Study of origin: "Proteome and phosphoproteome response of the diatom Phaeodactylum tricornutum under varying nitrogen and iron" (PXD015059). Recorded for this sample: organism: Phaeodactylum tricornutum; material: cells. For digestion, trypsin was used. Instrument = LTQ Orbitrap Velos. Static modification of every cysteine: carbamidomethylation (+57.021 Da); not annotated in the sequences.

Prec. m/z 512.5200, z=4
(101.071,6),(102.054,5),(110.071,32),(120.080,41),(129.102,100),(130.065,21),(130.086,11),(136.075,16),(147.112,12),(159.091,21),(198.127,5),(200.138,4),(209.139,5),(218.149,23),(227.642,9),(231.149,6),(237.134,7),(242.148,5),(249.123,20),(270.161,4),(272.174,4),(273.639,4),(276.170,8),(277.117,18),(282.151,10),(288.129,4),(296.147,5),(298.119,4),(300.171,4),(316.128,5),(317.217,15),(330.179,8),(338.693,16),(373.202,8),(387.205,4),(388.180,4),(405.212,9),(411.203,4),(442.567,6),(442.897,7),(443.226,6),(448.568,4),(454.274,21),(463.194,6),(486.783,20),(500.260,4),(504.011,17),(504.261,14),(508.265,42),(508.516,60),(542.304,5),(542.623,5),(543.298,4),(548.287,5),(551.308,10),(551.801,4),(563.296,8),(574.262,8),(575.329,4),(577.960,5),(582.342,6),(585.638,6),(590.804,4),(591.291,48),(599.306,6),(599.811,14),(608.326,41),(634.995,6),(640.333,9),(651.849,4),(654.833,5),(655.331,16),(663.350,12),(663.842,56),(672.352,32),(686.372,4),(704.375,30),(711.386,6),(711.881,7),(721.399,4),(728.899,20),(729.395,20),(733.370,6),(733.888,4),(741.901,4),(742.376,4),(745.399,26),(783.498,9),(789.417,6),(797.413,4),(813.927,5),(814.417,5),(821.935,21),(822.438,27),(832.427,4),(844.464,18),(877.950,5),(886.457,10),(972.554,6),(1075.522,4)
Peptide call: KFEWLQNEKVYQHVAK
Confidence in the match: strong
PTMs: none
Calculated monoisotopic mass: 2046.0687 Da
Precursor mass error: -8.7 ppm
Explained intensity: 80%
Bonds covered: 15 of 15
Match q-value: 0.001
Measured neutral mass: 2046.051 Da
Peaks accounted for:
101.071 immonium Q
102.054 immonium E
110.071 immonium H
120.080 immonium F
129.102 y1-H2O
130.086 y1-NH3
136.075 immonium Y
147.112 y1
159.091 immonium W
200.138 y2-H2O
209.139 int(HV-CO)
218.149 y2
227.642 y4^2+
237.134 int(HV)
242.148 int(LQ)
249.123 int(FE-CO)
272.174 int(WL-CO)
276.170 b2
277.117 int(FE)
296.147 b4^2+
298.119 int(EW-H2O)
300.171 int(WL)
316.128 int(EW)
317.217 y3
373.202 y6^2+
387.205 b3-H2O
388.180 b3-NH3
405.212 b3
448.568 y11^3+
454.274 y4
463.194 int(FEW)
486.783 y8^2+
508.265 precursor-NH3^4+
508.516 precursor-NH3^4+ isotope
542.304 y9-H2O^2+
548.287 y13^3+
551.308 y9^2+
563.296 a4
574.262 b4-NH3
582.342 y5
591.291 b4
599.811 y10-NH3^2+
608.326 y10^2+
640.333 y15^3+
651.849 b10^2+
663.350 y11-H2O^2+
663.842 y11-NH3^2+
672.352 y11^2+
686.372 b5-H2O
704.375 b5
728.899 y12^2+
729.395 y12^2+ isotope
733.370 b11^2+
745.399 y6
797.413 b12^2+
814.417 b6-H2O
821.935 y13^2+
822.438 y13^2+ isotope
832.427 b6
844.464 y7
877.950 y14-NH3^2+
886.457 y14^2+
972.554 y8
1075.522 b8